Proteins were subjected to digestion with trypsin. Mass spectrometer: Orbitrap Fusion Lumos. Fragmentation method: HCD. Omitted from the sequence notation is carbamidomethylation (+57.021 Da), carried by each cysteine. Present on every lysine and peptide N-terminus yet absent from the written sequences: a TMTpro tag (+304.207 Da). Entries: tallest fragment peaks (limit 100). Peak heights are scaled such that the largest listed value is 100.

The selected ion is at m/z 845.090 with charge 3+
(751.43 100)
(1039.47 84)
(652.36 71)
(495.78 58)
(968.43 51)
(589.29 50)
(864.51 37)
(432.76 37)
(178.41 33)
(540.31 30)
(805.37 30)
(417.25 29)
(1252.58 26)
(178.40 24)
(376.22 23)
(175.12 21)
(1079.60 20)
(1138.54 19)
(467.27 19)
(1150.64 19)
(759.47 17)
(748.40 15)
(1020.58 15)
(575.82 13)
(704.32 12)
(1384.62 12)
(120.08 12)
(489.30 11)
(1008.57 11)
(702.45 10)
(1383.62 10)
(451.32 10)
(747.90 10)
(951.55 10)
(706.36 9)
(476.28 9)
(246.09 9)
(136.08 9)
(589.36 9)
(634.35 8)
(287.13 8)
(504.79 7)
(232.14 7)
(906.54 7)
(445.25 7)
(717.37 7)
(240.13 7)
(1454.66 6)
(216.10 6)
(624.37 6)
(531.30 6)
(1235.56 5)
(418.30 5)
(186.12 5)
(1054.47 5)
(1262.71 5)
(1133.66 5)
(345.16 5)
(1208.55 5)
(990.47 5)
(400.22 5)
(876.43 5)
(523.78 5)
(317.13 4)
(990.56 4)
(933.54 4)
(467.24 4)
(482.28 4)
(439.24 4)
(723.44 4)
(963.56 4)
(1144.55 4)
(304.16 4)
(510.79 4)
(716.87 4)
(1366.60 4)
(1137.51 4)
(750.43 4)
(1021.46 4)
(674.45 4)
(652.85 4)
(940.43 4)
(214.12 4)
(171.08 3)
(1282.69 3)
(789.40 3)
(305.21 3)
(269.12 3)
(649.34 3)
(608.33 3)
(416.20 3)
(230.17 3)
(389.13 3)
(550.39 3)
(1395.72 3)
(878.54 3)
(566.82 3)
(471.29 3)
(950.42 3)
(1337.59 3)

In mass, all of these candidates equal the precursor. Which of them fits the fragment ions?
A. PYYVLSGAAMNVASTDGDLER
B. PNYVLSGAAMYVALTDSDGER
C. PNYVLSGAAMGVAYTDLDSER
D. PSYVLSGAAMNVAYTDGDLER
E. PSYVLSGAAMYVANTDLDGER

Selected: D, PSYVLSGAAMNVAYTDGDLER. The b and y ions that match come to 6 for A, 2 for B, 2 for C, 21 for D and 16 for E.

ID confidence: near certain
Peaks accounted for: 751.43: b4+ | 1039.47: y9+ | 652.36: b3+ | 968.43: y8+ | 589.29: y5+ | 864.51: b5+ | 805.37: y7+ | 417.25: y3+ | 1252.58: y11+ | 175.12: y1+ | 1079.60: b8+ | 1138.54: y10+ | 1150.64: b9+ | 704.32: y6+ | 1384.62: y12+ M+1 | 489.30: b2+ | 1008.57: b7+ | 1383.62: y12+ | 951.55: b6+ | 246.09: internal-MN | 136.08: immonium Y | 634.35: b3-H2O+ | 287.13: y2-NH3+ | 1454.66: y13+ | 216.10: internal-SGA | 624.37: a3+ | 1235.56: y11-NH3+ | 186.12: internal-NV-CO | 345.16: internal-MNV | 400.22: y3-NH3+ | 317.13: internal-AMN | 990.56: b7-H2O+ | 933.54: b6-H2O+ | 723.44: a4+ | 304.16: y2+ | 1366.60: y12-NH3+ | 1021.46: y9-H2O+ | 214.12: internal-NV | 305.21: cleaved tag | 416.20: internal-AMNV | 389.13: internal-TDGD | 1395.72: b11+ | 471.29: b2-H2O+ | 950.42: y8-H2O+